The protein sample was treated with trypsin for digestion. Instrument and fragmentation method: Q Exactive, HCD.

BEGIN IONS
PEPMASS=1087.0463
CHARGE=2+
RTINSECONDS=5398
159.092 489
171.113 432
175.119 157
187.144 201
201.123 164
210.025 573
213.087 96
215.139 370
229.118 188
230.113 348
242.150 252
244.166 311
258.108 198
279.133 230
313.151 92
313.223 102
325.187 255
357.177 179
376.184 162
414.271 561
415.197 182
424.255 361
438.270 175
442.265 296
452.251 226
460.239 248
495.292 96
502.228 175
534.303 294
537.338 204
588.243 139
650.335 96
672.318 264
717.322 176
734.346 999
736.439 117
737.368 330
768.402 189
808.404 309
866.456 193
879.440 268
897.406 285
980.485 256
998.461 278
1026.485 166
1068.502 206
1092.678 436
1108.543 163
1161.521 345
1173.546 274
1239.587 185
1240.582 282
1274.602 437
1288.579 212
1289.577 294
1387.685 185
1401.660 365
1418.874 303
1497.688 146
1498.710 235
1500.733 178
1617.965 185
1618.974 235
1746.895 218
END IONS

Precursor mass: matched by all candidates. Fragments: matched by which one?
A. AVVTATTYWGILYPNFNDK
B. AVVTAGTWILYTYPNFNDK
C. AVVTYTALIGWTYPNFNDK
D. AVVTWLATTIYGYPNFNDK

B. Number of matched b and y ions: 5 for A, 9 for B, 5 for C and 4 for D.

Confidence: probable, 90%
Fragment ions: y3 at 376.184 | y6 at 734.346 | y7 at 897.406 | y8 at 998.461 | y9 at 1161.521 | y10 at 1274.602 | y11 at 1387.685 | b2 at 171.113 | b5 at 442.265 | y6-NH3 at 717.322 | b5-H2O at 424.255 | b8-H2O at 768.402 | a5 at 414.271 | int TAG at 230.113 | int PNFND at 588.243 | immonium W at 159.092